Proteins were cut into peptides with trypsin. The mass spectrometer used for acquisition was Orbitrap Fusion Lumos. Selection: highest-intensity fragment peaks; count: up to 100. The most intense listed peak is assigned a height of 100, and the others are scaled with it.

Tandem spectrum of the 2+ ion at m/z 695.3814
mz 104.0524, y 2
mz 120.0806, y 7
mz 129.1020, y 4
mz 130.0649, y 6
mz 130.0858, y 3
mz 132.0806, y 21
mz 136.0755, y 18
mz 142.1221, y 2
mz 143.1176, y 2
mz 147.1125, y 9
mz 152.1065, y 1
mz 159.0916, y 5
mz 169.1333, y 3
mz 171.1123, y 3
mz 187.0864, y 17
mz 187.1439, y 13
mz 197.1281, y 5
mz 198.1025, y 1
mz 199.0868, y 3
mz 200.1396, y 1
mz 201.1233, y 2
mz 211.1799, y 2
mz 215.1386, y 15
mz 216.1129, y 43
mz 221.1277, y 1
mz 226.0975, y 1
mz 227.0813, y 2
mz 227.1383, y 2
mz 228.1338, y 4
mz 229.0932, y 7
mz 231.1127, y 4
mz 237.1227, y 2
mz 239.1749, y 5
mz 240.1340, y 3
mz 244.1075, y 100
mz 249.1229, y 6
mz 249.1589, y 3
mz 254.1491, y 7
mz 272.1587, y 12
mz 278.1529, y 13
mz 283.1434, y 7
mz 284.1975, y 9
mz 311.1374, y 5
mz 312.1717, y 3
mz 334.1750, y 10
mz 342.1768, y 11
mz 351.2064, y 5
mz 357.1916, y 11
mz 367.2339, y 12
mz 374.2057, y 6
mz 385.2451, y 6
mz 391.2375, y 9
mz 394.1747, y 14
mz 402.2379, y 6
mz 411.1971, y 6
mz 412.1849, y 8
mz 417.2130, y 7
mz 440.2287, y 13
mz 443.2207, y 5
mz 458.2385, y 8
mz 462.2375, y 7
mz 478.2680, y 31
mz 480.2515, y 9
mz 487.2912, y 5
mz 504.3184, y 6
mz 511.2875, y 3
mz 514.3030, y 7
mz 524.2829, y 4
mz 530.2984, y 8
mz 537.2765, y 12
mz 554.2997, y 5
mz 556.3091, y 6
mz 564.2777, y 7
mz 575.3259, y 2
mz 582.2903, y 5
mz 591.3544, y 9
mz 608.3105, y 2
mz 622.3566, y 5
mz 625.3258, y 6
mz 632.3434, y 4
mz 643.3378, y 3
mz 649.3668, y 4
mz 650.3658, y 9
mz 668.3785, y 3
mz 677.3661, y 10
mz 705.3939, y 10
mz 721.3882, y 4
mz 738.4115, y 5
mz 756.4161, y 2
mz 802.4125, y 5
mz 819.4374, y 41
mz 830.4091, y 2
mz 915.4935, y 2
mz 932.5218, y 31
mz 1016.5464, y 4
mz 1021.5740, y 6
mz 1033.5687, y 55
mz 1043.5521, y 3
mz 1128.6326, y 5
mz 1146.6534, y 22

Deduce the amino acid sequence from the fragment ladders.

In neutral form, the 2+ precursor at m/z 695.3814 has a mass of 1388.748 Da.

y series, read from the C-terminus, beginning at water plus a proton (19.018):
y1 147.1125: +128.0947 = K
y2 278.1529: +131.0404 = M
y3 391.2375: +113.0846 = L/I
y4 478.2680: +87.0305 = S
y5 591.3544: +113.0864 = L/I
y6 705.3939: +114.0395 = N
y7 819.4374: +114.0435 = N
y8 932.5218: +113.0844 = L/I
y9 1033.5687: +101.0469 = T
y10 1146.6534: +113.0847 = L/I
Delta mass, final y ion to intact peptide (MH+): 243.10 = possibly D + K, or D + Q, or E + N, or G + W

Reading the b ions from the N-terminus, with a proton (1.007) as the start:
b2 244.1075: +243.1002 = possibly D + Q, or E + N, or G + W
b3 357.1916: +113.0841 = L/I
b4 458.2385: +101.0469 = T

What the steps support is <gap 243.1002>LTLNNLSLMK; they leave the rest open. L = Leu or Ile.

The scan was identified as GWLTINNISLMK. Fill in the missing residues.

243.1002 = GW (calculated 243.101)
Total: 1388.749 Da calculated, 1388.748 Da from the precursor.

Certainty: 99%
Peaks accounted for: [(104.0524, "imm. M"), (129.1020, "y1-H2O"), (130.0858, "y1-NH3"), (147.1125, "y1"), (159.0916, "imm. W"), (187.1439, "int. LT-CO"), (197.1281, "int. LT-H2O"), (200.1396, "int. IN-CO"), (201.1233, "int. IS"), (215.1386, "int. LT"), (216.1129, "a2"), (226.0975, "b2-H2O"), (228.1338, "int. IN"), (229.0932, "int. NN"), (244.1075, "b2"), (278.1529, "y2"), (342.1768, "int. INN"), (357.1916, "b3"), (374.2057, "y3-NH3"), (391.2375, "y3"), (440.2287, "b4-H2O"), (443.2207, "int. TINN"), (458.2385, "b4"), (478.2680, "y4"), (514.3030, "int. WLTI"), (591.3544, "y5"), (705.3939, "y6"), (802.4125, "y7-NH3"), (819.4374, "y7"), (915.4935, "y8-NH3"), (932.5218, "y8"), (1016.5464, "y9-NH3"), (1033.5687, "y9"), (1128.6326, "y10-H2O"), (1146.6534, "y10")]